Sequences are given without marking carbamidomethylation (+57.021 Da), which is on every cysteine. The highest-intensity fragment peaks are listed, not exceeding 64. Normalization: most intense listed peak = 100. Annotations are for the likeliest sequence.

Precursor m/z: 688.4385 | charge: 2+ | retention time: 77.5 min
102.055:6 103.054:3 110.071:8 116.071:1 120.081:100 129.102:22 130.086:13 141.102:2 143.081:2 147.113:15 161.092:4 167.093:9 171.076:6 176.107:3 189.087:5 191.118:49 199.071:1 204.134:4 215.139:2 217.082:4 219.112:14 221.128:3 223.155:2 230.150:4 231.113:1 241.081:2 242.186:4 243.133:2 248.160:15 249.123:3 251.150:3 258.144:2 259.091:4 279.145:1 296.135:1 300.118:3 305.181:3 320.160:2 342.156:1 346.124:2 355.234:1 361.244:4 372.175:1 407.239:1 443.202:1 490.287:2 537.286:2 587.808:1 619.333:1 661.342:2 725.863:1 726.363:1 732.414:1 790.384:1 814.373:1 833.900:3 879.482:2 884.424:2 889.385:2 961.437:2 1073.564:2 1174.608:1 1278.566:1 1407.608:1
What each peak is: no ion series assigned
Candidate peptides: no peptide assigned

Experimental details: The specimen is from Escherichia coli. Digest: trypsin. How were the spectra acquired? On Q Exactive, using HCD.